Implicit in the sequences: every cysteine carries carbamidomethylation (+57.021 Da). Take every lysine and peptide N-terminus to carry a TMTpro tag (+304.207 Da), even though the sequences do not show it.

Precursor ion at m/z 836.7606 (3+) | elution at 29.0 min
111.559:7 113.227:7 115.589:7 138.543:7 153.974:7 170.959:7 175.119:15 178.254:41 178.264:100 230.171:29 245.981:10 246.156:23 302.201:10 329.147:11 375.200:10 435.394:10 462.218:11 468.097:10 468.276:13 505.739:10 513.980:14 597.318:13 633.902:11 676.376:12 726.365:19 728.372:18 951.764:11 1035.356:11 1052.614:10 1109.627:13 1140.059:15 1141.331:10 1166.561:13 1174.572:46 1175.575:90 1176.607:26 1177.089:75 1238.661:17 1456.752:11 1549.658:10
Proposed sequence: YEESQSELESSQKEAR, firm
Mods: only the fixed ones; Molecular formula: C93[13C]14H172N24[15N]4O40; Monoisotopic mass: 2507.2637 Da; Share of listed intensity explained: 17%; Neutral mass: 2507.260 Da
Ion assignments: 175.119 is y1, 246.156 is y2, 375.200 is y3, 468.276 is b1, 597.318 is b2, 676.376 is y9(2+), 726.365 is b3, 1109.627 is y7, 1238.661 is y8

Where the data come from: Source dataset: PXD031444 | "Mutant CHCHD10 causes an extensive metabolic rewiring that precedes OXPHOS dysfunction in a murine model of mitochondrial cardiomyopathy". The specimen is from Mus musculus. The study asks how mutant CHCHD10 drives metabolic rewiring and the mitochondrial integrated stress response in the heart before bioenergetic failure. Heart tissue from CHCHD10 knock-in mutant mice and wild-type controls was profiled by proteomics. Sample conditions: material: heart. The digesting enzyme was trypsin. The fragmentation method was HCD, and the measurements were made on Orbitrap Fusion Lumos.